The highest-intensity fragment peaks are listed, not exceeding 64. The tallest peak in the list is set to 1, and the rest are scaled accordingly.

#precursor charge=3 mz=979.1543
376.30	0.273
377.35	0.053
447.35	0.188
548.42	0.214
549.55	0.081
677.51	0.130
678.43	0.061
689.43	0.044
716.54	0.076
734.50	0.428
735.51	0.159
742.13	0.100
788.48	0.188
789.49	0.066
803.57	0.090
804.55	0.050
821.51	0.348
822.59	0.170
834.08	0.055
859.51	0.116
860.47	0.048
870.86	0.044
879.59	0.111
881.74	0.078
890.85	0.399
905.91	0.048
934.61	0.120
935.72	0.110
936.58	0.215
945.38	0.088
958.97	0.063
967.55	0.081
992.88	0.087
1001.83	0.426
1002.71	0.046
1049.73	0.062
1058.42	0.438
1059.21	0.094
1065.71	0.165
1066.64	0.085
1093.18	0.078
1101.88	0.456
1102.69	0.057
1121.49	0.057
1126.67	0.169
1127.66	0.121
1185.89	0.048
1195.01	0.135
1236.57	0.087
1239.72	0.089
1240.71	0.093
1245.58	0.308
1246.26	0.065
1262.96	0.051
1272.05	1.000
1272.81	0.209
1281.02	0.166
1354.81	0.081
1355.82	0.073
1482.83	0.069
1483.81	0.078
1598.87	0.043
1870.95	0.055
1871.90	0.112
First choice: [+229.1629]-AEGSDVAN[-17.0265]AVLDGADC[+57.0215]IMLSGETAK[+229.1629]
Reliability: 70%
Lower-ranked matches: something unlisted (prob. 30%)
Precursor neutral mass: 2934.441 Da
Annotated peaks: 376.30 = y_1; 447.35 = y_2; 548.42 = y_3; 677.51 = y_4; 734.50 = y_5; 821.51 = y_6; 934.61 = y_7; 1065.71 = y_8; 689.43 = b_5; 788.48 = b_6; 859.51 = b_7; 1126.67 = b_10; 1239.72 = b_11; 1354.81 = b_12; 1482.83 = b_14; 742.13 = b_14 2+; 879.59 = b_16 2+; 1870.95 = b_17; 1001.83 = b_18 2+; 1058.42 = b_19 2+; 1101.88 = b_20 2+; 1195.01 = b_22 2+; 1281.02 = b_24 2+; 716.54 = y_5-H2O; 803.57 = y_6-H2O; 377.35 = y_1 isotope; 549.55 = y_3 isotope; 678.43 = y_4 isotope; 735.51 = y_5 isotope; 789.49 = b_6 isotope; 822.59 = y_6 isotope; 860.47 = b_7 isotope; 1066.64 = y_8 isotope; 1127.66 = b_10 isotope; 1355.82 = b_12 isotope; 1483.81 = b_14 isotope

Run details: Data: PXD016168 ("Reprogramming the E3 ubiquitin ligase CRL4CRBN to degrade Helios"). The sample material stems from Homo sapiens. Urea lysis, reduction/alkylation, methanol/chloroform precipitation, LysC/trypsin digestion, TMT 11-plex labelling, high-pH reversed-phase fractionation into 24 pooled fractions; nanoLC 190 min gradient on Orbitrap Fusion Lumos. Sample conditions: run type: fraction series; strain: Jurkat; material: cells; health: T-cell acute lymphoblastic leukemia cell line; time: 4 hours; tmt channels: vehicle (DMSO) x3, ALV1 1 µM, ALV2 1 µM; fraction: 19. Cleavage enzyme: trypsin. Instrument: Orbitrap Fusion Lumos (fragmentation by CID). Low-resolution MS/MS; allow 0.5 m/z on fragment masses.